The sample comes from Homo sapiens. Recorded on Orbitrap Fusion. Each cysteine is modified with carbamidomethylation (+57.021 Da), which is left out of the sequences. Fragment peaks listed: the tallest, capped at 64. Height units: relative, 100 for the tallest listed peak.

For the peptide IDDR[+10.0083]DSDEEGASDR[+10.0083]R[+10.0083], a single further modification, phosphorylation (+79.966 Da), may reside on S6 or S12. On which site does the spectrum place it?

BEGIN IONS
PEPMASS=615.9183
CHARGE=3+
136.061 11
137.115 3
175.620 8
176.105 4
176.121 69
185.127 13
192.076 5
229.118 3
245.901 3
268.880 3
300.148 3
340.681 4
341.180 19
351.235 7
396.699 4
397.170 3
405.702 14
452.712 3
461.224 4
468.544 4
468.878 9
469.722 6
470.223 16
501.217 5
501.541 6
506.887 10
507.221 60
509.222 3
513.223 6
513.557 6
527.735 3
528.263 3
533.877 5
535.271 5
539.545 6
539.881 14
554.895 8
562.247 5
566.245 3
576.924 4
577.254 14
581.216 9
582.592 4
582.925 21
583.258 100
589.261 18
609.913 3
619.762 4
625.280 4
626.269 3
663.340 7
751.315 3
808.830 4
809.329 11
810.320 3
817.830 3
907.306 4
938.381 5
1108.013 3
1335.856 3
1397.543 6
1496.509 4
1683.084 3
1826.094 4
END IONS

The peptide is IDDR[+10.0083]DS[+79.9663]DEEGASDR[+10.0083]R[+10.0083]; the site is S6. The assignment to S6 agrees with y6 2+ at 341.180, y7 2+ at 405.702 and y8 2+ at 470.223, while the assignment to S12 does not.

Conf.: very strong, 99%
Peak assignments: 185.127 = y1 | 351.235 = y2 | 176.121 = y2 2+ | 341.180 = y6 2+ | 405.702 = y7 2+ | 470.223 = y8 2+ | 527.735 = y9 2+ | 501.541 = y12 3+ | 539.881 = y13 3+ | 229.118 = b2 | 625.280 = b5 | 907.306 = b7 | 663.340 = y6-H2O | 396.699 = y7-H2O 2+ | 562.247 = y10-H3PO4 2+ | 619.762 = y11-H3PO4 2+ | 938.381 = b8-H3PO4 | 1397.543 = b13-H3PO4 | 583.258 = parent-H3PO4 3+ | 609.913 = parent-H2O 3+ | 397.170 = internal DDR[+10.0083]